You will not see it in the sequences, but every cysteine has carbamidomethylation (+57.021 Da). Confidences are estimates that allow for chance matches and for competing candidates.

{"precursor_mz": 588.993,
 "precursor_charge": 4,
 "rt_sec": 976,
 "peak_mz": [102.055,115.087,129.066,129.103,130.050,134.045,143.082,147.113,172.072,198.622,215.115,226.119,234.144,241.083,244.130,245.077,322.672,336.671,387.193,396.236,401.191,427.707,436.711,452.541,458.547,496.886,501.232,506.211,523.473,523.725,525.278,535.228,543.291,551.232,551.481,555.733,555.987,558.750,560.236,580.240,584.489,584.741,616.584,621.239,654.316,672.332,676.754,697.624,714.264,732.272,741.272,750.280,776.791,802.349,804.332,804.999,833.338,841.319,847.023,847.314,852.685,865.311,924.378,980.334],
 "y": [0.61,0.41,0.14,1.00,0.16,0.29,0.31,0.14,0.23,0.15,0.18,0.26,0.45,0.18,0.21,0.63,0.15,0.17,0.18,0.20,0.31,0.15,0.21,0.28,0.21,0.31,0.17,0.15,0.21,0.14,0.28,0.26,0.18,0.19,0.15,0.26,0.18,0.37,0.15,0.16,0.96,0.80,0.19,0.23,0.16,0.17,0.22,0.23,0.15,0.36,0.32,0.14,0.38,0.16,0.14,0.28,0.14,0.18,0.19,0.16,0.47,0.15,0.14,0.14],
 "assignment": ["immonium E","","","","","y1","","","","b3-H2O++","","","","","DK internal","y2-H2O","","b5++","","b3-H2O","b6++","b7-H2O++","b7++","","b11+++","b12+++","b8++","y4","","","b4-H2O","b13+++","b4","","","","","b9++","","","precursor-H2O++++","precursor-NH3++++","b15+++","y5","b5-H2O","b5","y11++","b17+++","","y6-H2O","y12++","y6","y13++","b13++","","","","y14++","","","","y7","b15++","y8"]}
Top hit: RKEEEEAEDKEDDEDKDED
Conf.: very high
Calculated mass: 2351.9361 Da; Matched intensity: 58%; Protein match: Calreticulin (CALR, P27797); Protein's organism: Homo sapiens; Neutral mass: 2351.943 Da

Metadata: Organism(s): Homo sapiens. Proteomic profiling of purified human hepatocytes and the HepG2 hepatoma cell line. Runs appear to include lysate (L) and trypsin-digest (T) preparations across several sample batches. Sample conditions: method: Q Exactive, LC-MS/MS. The experiment used HCD for fragmentation.